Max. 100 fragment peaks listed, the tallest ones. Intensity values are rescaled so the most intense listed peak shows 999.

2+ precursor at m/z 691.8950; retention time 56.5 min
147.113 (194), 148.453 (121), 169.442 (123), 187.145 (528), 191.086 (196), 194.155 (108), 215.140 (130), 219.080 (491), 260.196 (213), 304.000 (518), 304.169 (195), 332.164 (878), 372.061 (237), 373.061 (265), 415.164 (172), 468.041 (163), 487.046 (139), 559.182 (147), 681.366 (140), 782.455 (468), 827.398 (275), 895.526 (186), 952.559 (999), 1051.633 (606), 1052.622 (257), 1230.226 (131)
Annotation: y10 = 952.559, b3 = 332.164, y11 = 1051.633, b2 = 219.080, y8 = 782.455, y2 = 260.196, a2 = 191.086, a3 = 304.169, y1 = 147.113, y9 = 895.526
Best match: M[Oxidation]ALVGLGVSHAALK
Estimated confidence: 99%
Mods: oxidation on M1; Chemical formula: C61H107N17O17S; Error: +0.2 ppm; Share of listed intensity explained: 56%; Bonds covered: 7 of 13; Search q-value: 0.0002; Protein: Ubiquinol-cytochrome c reductase core protein 2a (uqcrc2a, F1QJE0); Location: 225-238; Organism: Danio rerio

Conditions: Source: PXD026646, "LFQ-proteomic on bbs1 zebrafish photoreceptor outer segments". Derived from Danio rerio. Conditions of this sample: material: photoreceptor outer segments (retina); genotype: bbs1 knockout; time: adult, 5 months; extract: sucrose gradient enriched outer segments. Digestion was done with trypsin. Fragmentation was carried out by HCD, with Q Exactive HF as the instrument.